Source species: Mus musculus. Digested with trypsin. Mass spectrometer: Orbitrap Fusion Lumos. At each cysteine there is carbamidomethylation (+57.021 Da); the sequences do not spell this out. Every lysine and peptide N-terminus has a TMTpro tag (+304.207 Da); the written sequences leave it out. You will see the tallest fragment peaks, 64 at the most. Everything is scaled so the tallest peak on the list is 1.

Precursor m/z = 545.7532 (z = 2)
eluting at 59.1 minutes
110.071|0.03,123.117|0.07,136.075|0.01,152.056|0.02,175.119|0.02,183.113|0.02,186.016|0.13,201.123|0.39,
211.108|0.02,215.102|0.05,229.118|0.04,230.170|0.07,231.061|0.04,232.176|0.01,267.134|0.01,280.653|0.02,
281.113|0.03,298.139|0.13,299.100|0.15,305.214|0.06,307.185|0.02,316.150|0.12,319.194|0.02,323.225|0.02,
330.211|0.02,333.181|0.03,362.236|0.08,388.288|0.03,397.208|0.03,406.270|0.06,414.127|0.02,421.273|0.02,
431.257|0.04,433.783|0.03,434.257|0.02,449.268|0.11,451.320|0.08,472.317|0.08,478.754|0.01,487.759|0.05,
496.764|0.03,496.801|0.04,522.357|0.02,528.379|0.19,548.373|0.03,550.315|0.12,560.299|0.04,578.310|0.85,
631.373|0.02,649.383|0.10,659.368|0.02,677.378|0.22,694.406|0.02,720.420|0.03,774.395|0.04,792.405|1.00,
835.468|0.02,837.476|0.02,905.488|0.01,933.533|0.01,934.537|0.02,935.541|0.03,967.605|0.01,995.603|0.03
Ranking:
- GSEVDLS[Phospho] (about even)
- GSEVDIS[Phospho] (about even)
Peak annotations for the first candidate: {"y1": 186.016, "y2-H3PO4": 201.123, "internal-EV-H2O": 211.108, "internal-VD": 215.102, "internal-EV": 229.118, "y2": 299.100, "cleaved tag": 305.214, "y3-H3PO4": 316.150, "b1": 362.236, "y3": 414.127, "a2": 421.273, "b2-H2O": 431.257, "b2": 449.268, "parent-H3PO4++": 496.764, "a3": 550.315, "b3-H2O": 560.299, "b3": 578.310, "a4": 649.383, "b4-H2O": 659.368, "b4": 677.378, "b5-H2O": 774.395, "b5": 792.405, "b6": 905.488}